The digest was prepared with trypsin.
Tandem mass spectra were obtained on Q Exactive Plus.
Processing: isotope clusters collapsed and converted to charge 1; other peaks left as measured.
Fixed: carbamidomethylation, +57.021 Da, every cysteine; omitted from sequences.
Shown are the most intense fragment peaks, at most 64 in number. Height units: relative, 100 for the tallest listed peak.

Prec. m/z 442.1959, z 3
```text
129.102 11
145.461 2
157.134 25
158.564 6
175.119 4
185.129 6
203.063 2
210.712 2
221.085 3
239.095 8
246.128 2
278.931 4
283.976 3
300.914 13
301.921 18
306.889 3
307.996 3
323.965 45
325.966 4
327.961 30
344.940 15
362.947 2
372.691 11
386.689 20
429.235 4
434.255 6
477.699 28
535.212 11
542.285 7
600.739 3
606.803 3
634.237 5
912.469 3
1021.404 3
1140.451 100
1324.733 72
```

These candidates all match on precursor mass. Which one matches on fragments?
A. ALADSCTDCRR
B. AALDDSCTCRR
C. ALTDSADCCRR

(A)

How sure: high, 99%
Assignments: y1 = 175.119, y3²⁺ = 246.128, y7²⁺ = 477.699, y8²⁺ = 535.212, y9 = 1140.451, b2 = 185.129, a2 = 157.134